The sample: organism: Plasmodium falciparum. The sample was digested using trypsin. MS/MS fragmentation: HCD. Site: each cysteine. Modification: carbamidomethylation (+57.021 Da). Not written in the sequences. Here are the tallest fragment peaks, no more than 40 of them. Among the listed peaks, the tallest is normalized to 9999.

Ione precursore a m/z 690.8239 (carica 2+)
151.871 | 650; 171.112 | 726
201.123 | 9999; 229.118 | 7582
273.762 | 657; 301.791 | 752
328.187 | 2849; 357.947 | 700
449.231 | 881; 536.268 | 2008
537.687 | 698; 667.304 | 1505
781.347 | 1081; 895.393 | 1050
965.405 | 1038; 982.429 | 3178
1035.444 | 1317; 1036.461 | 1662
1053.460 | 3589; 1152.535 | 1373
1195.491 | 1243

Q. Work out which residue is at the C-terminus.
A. Lysine, symbol K.

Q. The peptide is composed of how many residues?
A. 13 residues long.

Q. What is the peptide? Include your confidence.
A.
- DIVASNNMSNTSK (prob. 99%)

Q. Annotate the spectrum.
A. a2 = 201.123 | b2 = 229.118 | y10 = 1053.460 | y9 = 982.429 | b3 = 328.187 | y5 = 536.268 | y6 = 667.304 | y11 = 1152.535 | y10-H2O = 1035.444 | y7 = 781.347 | y8 = 895.393 | y9-NH3 = 965.405 | y4 = 449.231 | VA internal = 171.112